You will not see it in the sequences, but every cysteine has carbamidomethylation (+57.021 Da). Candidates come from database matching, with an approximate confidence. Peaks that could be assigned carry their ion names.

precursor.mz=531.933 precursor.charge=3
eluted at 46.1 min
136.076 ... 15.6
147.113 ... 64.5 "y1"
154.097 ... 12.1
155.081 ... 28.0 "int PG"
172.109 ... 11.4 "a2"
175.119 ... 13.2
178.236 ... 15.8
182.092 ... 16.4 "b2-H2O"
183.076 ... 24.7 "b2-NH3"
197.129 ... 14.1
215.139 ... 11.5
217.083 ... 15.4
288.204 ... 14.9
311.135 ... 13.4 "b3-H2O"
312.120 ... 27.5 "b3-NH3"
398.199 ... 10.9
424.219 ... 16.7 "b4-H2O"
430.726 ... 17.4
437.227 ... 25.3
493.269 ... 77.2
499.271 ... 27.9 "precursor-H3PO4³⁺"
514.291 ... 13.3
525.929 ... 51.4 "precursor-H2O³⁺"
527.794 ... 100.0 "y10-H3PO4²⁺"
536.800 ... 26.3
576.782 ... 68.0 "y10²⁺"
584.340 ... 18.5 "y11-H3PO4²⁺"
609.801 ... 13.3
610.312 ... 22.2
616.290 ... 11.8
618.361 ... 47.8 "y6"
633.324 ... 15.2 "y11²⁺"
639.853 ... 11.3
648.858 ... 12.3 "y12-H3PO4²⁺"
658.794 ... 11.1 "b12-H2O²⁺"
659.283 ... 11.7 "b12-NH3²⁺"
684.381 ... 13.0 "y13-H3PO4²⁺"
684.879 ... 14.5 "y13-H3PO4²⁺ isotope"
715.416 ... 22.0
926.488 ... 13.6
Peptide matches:
#1 QAELPNRS[Phospho]PGFGIK: 90%
Modified residues: phosphorylation on S8
Share of listed intensity explained: 61%
Bonds covered: 4 of 13
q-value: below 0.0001
Protein match: Pre-mRNA-processing factor 40 homolog B (Prpf40b, Q80W14)
Location: 824-837
Taxon: Mus musculus
Neutral mass: 1592.777 Da
Residues whose order the peaks leave open: Q1-E3, P5-S8, P9-I13

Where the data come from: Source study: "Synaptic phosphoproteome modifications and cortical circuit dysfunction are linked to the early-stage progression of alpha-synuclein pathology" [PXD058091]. The analysed material came from Mus musculus. Recorded for this sample: strain: C57; material: sensorimotor cortex homogenate; treatment: monomeric alpha-synuclein (control); time: 3 months post-injection; extract: phosphopeptide enrichment (PolyMAC). The protease here was trypsin. Instrument: Orbitrap Fusion Lumos; fragmentation: HCD.